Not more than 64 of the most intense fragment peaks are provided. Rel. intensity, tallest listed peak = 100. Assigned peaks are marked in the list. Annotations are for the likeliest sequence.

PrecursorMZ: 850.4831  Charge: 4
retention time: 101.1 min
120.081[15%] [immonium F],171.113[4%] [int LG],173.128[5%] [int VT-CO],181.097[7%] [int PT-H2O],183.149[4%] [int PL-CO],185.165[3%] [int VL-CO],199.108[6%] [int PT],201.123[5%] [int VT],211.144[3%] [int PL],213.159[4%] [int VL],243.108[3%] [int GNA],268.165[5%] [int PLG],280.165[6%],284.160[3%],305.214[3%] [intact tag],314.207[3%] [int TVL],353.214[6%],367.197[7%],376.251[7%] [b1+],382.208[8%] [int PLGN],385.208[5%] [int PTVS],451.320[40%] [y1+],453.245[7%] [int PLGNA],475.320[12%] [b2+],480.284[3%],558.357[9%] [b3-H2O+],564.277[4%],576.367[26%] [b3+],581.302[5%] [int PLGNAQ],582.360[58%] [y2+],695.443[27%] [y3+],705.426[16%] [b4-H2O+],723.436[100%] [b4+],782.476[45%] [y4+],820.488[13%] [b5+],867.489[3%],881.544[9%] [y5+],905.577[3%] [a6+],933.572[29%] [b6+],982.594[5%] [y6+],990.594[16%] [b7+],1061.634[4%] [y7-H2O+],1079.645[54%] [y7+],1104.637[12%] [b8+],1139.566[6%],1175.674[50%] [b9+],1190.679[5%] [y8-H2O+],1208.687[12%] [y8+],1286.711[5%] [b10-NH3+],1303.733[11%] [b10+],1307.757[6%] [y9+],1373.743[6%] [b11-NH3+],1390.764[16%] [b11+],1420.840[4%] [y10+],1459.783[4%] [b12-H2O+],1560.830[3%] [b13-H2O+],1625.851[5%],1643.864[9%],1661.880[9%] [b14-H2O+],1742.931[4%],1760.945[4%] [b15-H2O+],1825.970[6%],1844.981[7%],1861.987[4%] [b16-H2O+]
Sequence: [+304.2071]-AVTFPLGNAQSSTTVTVLVEPTVSLMK[+304.2071]
Reliability: almost certain
Molecular formula: C140[13C]14H258N32[15N]4O46S | Theoretical neutral mass: 3397.9028 Da | Cleavages seen: 21 of 26 | From protein: Nectin-3 (Nectin3, A6IQW8) | Protein positions: 150-176 | Species: Rattus norvegicus | Precursor neutral mass: 3397.903 Da | Stretches of unproven order: S12-V17

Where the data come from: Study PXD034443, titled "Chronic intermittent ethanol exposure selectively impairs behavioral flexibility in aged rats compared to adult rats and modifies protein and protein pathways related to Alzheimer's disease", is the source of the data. In terms of species, the sample is from Rattus norvegicus. Conditions of this sample: material: hippocampus; time: aged (70 weeks old at start); tmt mix: ethanol gavage and water gavage rats; fraction: 16. Enzyme: trypsin. These spectra were measured on Q Exactive HF.